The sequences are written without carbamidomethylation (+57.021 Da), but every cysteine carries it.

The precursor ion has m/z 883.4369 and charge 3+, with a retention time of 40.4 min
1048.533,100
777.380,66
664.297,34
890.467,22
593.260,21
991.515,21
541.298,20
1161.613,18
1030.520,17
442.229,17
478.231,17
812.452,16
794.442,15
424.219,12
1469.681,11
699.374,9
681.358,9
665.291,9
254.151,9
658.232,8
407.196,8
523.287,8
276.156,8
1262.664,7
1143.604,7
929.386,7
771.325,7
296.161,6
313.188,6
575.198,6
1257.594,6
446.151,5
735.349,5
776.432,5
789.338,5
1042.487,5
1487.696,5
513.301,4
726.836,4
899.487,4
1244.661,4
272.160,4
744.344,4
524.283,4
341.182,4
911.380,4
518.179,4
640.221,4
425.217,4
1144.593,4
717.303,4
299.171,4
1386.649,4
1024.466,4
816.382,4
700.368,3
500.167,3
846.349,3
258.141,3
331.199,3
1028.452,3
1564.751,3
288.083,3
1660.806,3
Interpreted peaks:
- y2, 276.156
- y3, 407.196
- y4, 478.231
- y5, 593.260
- y6, 664.297
- y7, 777.380
- y8, 890.467
- y9, 991.515
- y10, 1048.533
- y11, 1161.613
- y12, 1262.664
- b4, 442.229
- b5, 541.298
- b7, 699.374
- b8, 812.452
- b9, 899.487
- b13, 1257.594
- b14, 1386.649
- b15, 1487.696
- y2-H2O, 258.141
- y10-H2O, 1030.520
- y11-H2O, 1143.604
- y11-NH3, 1144.593
- y12-H2O, 1244.661
- b3-H2O, 296.161
- b4-H2O, 424.219
- b5-H2O, 523.287
- b7-H2O, 681.358
- b8-H2O, 794.442
- b15-H2O, 1469.681
- a5, 513.301
- GTI-H2O internal, 254.151
- GTI internal, 272.160
- N(deam)GD internal, 288.083
- AQV internal, 299.171
- IAQ internal, 313.188
Interpretation: EIAQVGTISAN(deam)GDETIGTIIADAMEK, fairly high
Modifications: deamidation on N11 | Molecular formula: C111H186N28O44S | Calculated mass: 2647.2898 Da | Precursor mass error: -0.4 ppm | Explained intensity: 80% | Bonds covered: 17 of 25 | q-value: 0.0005 | Protein: Chaperonin GroEL 2 (groEL2, Q1D2S1) | Species: Myxococcus xanthus | Measured neutral mass: 2647.289 Da | Residues the ladder does not order: E1-Q4, G6-T7, A10-D13, E25-K26

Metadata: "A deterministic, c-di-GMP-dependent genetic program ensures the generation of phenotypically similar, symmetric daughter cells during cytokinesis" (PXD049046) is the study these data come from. The sample analysed here came from Myxococcus xanthus. The sample: material: cells; treatment: biotin 100 µM and cephalexin 35 µg/ml; time: 4 h; medium: 1% CTT liquid medium; extract: streptavidin enrichment of biotinylated proteins, on-bead tryptic digest. Digestion: trypsin. Which instrument and fragmentation? Orbitrap Exploris 480 and HCD.